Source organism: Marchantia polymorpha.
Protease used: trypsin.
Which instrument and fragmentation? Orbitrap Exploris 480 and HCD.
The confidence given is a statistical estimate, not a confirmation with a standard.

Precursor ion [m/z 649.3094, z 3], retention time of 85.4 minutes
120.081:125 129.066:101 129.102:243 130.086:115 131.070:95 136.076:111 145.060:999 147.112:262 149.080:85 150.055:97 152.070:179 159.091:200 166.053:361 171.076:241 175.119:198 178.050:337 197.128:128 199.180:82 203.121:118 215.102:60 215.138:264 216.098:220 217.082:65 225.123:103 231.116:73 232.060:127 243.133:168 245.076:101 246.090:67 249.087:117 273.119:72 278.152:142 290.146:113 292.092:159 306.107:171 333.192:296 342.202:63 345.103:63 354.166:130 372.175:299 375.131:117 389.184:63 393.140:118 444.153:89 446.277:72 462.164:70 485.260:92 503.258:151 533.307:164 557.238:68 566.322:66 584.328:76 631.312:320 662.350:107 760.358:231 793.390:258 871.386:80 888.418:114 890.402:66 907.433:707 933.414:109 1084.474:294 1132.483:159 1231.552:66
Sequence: EIEIVMVDEQEQNVDR
P(correct): 0.99
Molecular formula: C80H132N22O32S | Error: -1.8 ppm | Matched intensity: 26% | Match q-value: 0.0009 | Neutral mass: 1944.906 Da
Ion assignments: y1 at 175.119, a2 at 215.138, b2-H2O at 225.123, b2 at 243.133, y2-NH3 at 273.119, y2 at 290.146, internal-EIV at 342.202, b3-H2O at 354.166, b3 at 372.175, b4 at 485.260, y4 at 503.258, b5-H2O at 566.322, b5 at 584.328, y5 at 631.312, y6 at 760.358, y7-NH3 at 871.386, y7 at 888.418, y9 at 1132.483, y10 at 1231.552